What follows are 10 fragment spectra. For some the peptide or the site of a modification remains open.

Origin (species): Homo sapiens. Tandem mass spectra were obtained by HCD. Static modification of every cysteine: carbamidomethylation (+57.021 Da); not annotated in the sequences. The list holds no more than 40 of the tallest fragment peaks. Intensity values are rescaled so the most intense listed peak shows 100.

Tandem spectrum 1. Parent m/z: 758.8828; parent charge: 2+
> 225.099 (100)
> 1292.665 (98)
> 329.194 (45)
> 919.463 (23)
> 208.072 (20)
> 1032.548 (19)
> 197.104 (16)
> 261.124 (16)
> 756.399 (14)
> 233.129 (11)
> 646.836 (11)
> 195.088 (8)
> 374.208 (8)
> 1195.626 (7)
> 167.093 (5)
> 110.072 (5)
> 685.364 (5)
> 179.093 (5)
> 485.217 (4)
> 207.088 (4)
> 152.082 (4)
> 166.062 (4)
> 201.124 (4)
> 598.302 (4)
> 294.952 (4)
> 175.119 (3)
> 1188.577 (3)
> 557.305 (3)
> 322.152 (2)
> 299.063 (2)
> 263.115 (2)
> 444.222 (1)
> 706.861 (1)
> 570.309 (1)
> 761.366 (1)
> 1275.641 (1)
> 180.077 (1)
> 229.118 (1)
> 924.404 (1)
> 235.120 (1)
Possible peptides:
1) SHPYLYAQLDGPR (99%)
Calculated monoisotopic mass: 1515.7470 Da
Precursor error: +2.6 ppm
From protein: Prostacyclin receptor (PTGIR, P43119)
Observed mass: 1515.751 Da
Stretches of unproven order: S1-H2, G11-P12
Labelled peaks:
110.07 → Imm-H
175.12 → y1
197.10 → a2
201.12 → int. LD-CO
207.09 → b2-H2O
225.10 → b2
229.12 → int. LD
233.13 → int. PY-CO
235.12 → int. HP
261.12 → int. PY
322.15 → b3
329.19 → y3
374.21 → int. PYL
444.22 → y4
485.22 → b4
557.31 → y5
570.31 → a5
598.30 → b5
646.84 → y11++
685.36 → y6
706.86 → y12-NH3++
756.40 → y7
761.37 → b6
919.46 → y8
1032.55 → y9
1188.58 → b10
1275.64 → y11-NH3
1292.67 → y11

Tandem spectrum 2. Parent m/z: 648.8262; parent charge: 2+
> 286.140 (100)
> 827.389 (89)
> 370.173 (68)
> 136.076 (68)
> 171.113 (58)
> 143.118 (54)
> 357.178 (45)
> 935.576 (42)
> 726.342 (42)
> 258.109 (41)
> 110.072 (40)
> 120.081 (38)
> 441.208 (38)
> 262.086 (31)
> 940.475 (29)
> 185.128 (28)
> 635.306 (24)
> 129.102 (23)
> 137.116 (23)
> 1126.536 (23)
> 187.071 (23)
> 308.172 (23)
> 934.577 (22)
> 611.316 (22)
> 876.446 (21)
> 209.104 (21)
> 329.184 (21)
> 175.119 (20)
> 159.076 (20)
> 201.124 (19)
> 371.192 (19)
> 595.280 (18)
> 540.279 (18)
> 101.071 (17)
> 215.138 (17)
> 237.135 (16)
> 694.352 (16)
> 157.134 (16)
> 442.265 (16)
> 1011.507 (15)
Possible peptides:
1) VADALTN(+0.98)AVAHVD (99%)
Calculated monoisotopic mass: 1295.6357 Da
Precursor error: +1.6 ppm
From protein: Hemoglobin subunit alpha (HBA1, P69905)
Observed mass: 1295.638 Da
Stretches of unproven order: V1-A2, H11-D13
Labelled peaks:
110.07 → Imm-H
143.12 → a2
157.13 → int. AL-CO
159.08 → int. AD-CO
171.11 → b2
185.13 → int. AL
187.07 → int. AD
209.10 → int. AH
215.14 → int. LT
237.14 → int. HV
258.11 → int. ADA
286.14 → b3
308.17 → int. VAH
329.18 → a4
357.18 → b4
370.17 → y3
371.19 → int. ADAL
441.21 → y4
540.28 → y5
611.32 → y6
726.34 → y7
827.39 → y8
940.48 → y9
1011.51 → y10
1126.54 → y11

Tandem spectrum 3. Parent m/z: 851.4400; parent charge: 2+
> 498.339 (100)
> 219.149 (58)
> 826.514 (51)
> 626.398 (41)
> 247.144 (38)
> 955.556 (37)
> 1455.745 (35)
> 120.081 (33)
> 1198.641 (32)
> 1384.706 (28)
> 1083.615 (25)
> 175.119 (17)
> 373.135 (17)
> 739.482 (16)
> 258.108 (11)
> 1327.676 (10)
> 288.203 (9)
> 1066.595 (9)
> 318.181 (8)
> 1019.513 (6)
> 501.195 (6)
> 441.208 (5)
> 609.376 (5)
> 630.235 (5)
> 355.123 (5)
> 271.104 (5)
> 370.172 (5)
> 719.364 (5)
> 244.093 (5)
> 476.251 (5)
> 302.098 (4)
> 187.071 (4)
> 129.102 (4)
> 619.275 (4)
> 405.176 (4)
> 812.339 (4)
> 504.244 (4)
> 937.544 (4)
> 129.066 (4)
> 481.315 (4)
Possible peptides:
1) FVAGEDQESIQPLLR (99%)
Calculated monoisotopic mass: 1700.8733 Da
Precursor error: -4.6 ppm
From protein: Proline dehydrogenase 1, mitochondrial (PRODH, O43272)
Observed mass: 1700.865 Da
Stretches of unproven order: F1-V2, P12-L13
Labelled peaks:
120.08 → Imm-F
129.07 → int. AG
175.12 → y1
187.07 → int. GE
219.15 → a2
244.09 → int. DQ
247.14 → b2
258.11 → int. QE
288.20 → y2
302.10 → int. GED
318.18 → b3
355.12 → int. EDQ-H2O
373.14 → int. EDQ
476.25 → a5
481.32 → y4-NH3
498.34 → y4
504.24 → b5
609.38 → y5-NH3
619.28 → b6
626.40 → y5
719.36 → y13-H2O++
739.48 → y6
826.51 → y7
937.54 → y8-H2O
955.56 → y8
1066.60 → y9-NH3
1083.62 → y9
1198.64 → y10
1327.68 → y11
1384.71 → y12
1455.75 → y13

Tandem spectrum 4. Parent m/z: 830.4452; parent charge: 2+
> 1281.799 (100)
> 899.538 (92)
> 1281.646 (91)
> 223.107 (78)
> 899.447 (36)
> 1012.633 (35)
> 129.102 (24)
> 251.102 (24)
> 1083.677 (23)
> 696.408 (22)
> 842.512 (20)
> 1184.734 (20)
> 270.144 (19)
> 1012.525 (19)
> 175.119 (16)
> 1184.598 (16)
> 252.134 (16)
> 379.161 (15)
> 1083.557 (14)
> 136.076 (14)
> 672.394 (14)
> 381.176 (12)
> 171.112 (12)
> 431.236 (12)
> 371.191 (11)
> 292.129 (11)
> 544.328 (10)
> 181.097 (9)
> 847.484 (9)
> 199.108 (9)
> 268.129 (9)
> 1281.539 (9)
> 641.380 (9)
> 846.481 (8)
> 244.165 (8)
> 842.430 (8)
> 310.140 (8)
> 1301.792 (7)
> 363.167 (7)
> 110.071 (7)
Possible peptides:
1) SYQPTALGGLQLQQR (90%)
Calculated monoisotopic mass: 1658.8740 Da
Precursor error: +1.1 ppm
From protein: Tenascin-R (TNR, Q92752)
Observed mass: 1658.876 Da
Stretches of unproven order: S1-Y2, P4-L12
Labelled peaks:
136.08 → Imm-Y
175.12 → y1
223.11 → a2
251.10 → b2
379.16 → b3
431.24 → y3

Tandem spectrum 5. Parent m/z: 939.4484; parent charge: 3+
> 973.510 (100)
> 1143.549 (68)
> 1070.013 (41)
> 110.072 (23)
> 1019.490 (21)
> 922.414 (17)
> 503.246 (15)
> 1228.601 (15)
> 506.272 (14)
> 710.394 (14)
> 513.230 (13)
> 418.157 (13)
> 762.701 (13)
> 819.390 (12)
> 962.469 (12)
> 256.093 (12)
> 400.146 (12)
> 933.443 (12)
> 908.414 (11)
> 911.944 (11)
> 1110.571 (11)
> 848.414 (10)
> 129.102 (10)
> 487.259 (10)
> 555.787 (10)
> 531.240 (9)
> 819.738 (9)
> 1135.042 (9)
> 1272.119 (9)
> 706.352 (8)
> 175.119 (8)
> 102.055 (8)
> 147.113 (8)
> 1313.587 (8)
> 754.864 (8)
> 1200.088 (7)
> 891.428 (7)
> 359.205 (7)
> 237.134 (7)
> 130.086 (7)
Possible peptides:
1) GSESGIFTNTKESSSHHGPIAEFPSRG (40%)
2) GSESGIFTNTKESSSHHPGIAEFPSRG (30%)
3) none of these (30%)
Observed mass: 2815.323 Da
Labelled peaks under the best match:
102.06 → Imm-E
110.07 → Imm-H
256.09 → b3-H2O
400.15 → b5-H2O
418.16 → b5
487.26 → y9++
503.25 → a6
513.23 → b6-H2O
531.24 → b6
848.41 → y24+++
891.43 → y25+++
911.94 → y17++
922.41 → b18++
933.44 → parent-H2O+++
962.47 → y18++
973.51 → y9
1019.49 → y19++
1070.01 → y20++
1135.04 → y21-NH3++
1143.55 → y21++
1200.09 → y22++
1228.60 → y23++
1272.12 → y24++

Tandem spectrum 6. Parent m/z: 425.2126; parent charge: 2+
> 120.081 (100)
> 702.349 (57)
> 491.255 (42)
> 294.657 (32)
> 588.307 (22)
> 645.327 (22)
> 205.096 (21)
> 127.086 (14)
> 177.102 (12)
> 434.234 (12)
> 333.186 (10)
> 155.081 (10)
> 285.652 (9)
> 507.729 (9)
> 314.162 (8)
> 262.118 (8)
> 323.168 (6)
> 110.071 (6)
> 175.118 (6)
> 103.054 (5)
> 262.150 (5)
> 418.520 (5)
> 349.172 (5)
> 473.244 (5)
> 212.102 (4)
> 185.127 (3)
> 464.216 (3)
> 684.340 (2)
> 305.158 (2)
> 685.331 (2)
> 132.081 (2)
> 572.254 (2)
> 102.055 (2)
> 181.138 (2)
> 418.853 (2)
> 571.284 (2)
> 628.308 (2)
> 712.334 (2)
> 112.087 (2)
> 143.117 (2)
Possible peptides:
1) FGGPGTASR (99%)
Calculated monoisotopic mass: 848.4141 Da
Precursor error: -4.0 ppm
From protein: Vimentin (VIM, P08670)
Observed mass: 848.411 Da
Stretches of unproven order: none
Labelled peaks:
112.09 → Imm-R-NH3
120.08 → Imm-F
127.09 → int. GP-CO
155.08 → int. GP
175.12 → y1
177.10 → a2
205.10 → b2
212.10 → int. GGP
262.12 → b3
262.15 → y2
285.65 → y6-H2O++
294.66 → y6++
314.16 → y7-H2O++
323.17 → y7++
333.19 → y3
434.23 → y4
473.24 → y5-H2O
491.26 → y5
571.28 → y6-NH3
588.31 → y6
628.31 → y7-NH3
645.33 → y7
684.34 → y8-H2O
702.35 → y8

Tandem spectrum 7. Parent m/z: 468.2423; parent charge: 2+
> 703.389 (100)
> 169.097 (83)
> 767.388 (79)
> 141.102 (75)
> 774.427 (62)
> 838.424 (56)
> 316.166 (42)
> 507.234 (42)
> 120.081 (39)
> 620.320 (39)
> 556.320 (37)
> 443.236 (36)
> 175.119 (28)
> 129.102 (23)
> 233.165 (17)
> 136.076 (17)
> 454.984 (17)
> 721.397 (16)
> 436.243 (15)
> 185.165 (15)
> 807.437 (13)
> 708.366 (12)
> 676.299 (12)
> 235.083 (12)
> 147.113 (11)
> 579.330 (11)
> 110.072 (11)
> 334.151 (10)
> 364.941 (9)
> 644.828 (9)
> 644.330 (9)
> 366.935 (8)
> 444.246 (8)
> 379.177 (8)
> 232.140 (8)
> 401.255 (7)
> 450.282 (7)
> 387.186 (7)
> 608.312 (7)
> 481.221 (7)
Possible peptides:
1) PAFIQM(+15.99)GR (99%)
Calculated monoisotopic mass: 934.4695 Da
Precursor error: +0.6 ppm
From protein: Pantothenate kinase 2, mitochondrial (PANK2, Q9BZ23)
Observed mass: 934.470 Da
Stretches of unproven order: none
Labelled peaks:
120.08 → Imm-F
141.10 → a2
169.10 → b2
175.12 → y1
232.14 → y2
316.17 → b3
379.18 → y3
436.24 → parent-CH4SO++
443.24 → y4-CH4SO
507.23 → y4
556.32 → y5-CH4SO
620.32 → y5
703.39 → y6-CH4SO
767.39 → y6
774.43 → y7-CH4SO
838.42 → y7

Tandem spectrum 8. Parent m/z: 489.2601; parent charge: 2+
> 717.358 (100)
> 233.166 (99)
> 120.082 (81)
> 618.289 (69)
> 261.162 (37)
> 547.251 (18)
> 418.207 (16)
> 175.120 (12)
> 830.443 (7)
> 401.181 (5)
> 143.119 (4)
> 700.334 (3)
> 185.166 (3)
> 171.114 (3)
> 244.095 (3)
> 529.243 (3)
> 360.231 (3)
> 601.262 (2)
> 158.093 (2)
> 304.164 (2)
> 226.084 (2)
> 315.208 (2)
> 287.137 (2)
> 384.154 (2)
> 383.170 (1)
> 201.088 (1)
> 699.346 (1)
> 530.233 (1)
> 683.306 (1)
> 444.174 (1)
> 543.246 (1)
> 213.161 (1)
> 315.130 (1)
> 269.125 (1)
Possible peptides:
1) FLVAENER (99%)
Calculated monoisotopic mass: 976.4978 Da
Precursor error: +8.0 ppm
From protein: Nuclear receptor-binding factor 2 (NRBF2, Q96F24)
Observed mass: 976.506 Da
Stretches of unproven order: none
Labelled peaks:
120.08 → Imm-F
143.12 → int. VA-CO
158.09 → y1-NH3
171.11 → int. VA
175.12 → y1
185.17 → int. LV-CO
201.09 → int. AE
213.16 → int. LV
226.08 → int. EN-H2O
233.17 → a2
244.10 → int. EN
261.16 → b2
287.14 → y2-NH3
304.16 → y2
315.13 → int. AEN
360.23 → b3
401.18 → y3-NH3
418.21 → y3
444.17 → int. AENE
529.24 → y4-H2O
547.25 → y4
601.26 → y5-NH3
618.29 → y5
699.35 → y6-H2O
700.33 → y6-NH3
717.36 → y6
830.44 → y7

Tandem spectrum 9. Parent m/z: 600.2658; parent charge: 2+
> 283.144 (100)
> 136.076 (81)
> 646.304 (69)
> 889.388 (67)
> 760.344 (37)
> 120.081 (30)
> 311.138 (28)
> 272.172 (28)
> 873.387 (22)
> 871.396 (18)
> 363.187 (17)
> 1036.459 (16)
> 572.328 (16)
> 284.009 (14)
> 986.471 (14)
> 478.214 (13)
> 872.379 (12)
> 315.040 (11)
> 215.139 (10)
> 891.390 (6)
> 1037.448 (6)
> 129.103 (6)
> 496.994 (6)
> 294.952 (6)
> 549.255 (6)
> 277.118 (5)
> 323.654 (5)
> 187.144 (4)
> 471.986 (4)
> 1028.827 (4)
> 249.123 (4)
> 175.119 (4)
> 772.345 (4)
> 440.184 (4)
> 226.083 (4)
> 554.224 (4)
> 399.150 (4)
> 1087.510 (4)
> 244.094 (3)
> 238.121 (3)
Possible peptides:
1) YFENPADSEK (99%)
Calculated monoisotopic mass: 1198.5142 Da
Precursor error: +2.3 ppm
From protein: Pantothenate kinase 2, mitochondrial (PANK2, Q9BZ23)
Observed mass: 1198.517 Da
Stretches of unproven order: S8-K10
Labelled peaks:
120.08 → Imm-F
129.10 → y1-H2O
136.08 → Imm-Y
226.08 → int. EN-H2O
244.09 → int. EN
249.12 → int. FE-CO
277.12 → int. FE
283.14 → a2
311.14 → b2
323.65 → y6++
363.19 → y3
440.18 → b3
478.21 → y4
549.26 → y5
554.22 → b4
646.30 → y6
760.34 → y7
889.39 → y8
1036.46 → y9

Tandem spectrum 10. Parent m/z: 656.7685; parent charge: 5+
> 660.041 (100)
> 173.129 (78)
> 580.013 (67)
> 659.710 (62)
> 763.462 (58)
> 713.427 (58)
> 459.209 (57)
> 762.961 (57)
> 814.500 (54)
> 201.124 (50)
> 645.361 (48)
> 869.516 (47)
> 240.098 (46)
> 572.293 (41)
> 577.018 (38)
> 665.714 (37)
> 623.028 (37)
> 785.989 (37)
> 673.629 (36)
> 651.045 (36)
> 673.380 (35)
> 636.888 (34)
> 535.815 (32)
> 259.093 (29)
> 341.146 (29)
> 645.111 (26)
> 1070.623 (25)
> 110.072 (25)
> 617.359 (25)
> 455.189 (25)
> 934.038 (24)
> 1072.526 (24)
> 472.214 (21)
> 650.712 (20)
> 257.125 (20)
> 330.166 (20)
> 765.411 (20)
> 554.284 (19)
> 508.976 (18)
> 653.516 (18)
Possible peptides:
1) (+43.01)-CLRSLEEILKQEGGVVINKPIAHHLLNR (60%)
2) none of these (40%)
Observed mass: 3278.806 Da
Labelled peaks:
110.07 → Imm-H
330.17 → int. SLE
459.21 → int. SLEE
508.98 → y13+++
535.82 → y9++
580.01 → y16+++
623.03 → y17+++
665.71 → y18+++
713.43 → y12++
762.96 → y13++
763.46 → y13++ iso1
869.52 → y16++
934.04 → y17++
1070.62 → y9